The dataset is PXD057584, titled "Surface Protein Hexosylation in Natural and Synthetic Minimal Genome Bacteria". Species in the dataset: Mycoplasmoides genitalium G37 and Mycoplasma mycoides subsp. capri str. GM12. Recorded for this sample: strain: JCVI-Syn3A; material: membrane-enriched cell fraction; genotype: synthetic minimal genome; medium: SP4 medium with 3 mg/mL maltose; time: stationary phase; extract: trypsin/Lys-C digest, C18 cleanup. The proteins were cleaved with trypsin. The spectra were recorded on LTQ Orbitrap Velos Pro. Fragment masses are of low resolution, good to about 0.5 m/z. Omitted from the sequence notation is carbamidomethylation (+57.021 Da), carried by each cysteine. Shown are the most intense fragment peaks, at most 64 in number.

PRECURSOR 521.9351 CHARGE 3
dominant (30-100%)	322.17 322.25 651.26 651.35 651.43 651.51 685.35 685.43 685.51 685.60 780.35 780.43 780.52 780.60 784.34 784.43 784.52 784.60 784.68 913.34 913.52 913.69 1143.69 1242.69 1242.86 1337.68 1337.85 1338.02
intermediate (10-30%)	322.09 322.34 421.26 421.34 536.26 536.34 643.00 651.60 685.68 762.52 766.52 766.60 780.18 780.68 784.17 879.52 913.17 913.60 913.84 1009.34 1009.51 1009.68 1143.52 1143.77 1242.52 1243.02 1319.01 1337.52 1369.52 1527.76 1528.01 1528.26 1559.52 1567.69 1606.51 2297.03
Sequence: IITLDEVEDDVFR
Confidence in the match: 99%
Could also be: n/a
Mods: none; Elemental formula: C69H110N16O25; Calculated mass: 1562.7828 Da; Precursor mass error: +0.4 ppm; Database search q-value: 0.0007; Neutral mass: 1562.783 Da; Residues whose order the peaks leave open: T3-E6, F12-R13
Matched peaks:
y5	651.35
b7	784.52
y6	780.52
b8	913.52
b6	685.51
y11	1337.85
y2	322.17
b11	1242.69
b10	1143.69
y3	421.26
y7	879.52
y4	536.34
b7-H2O	766.52
y6-H2O	762.52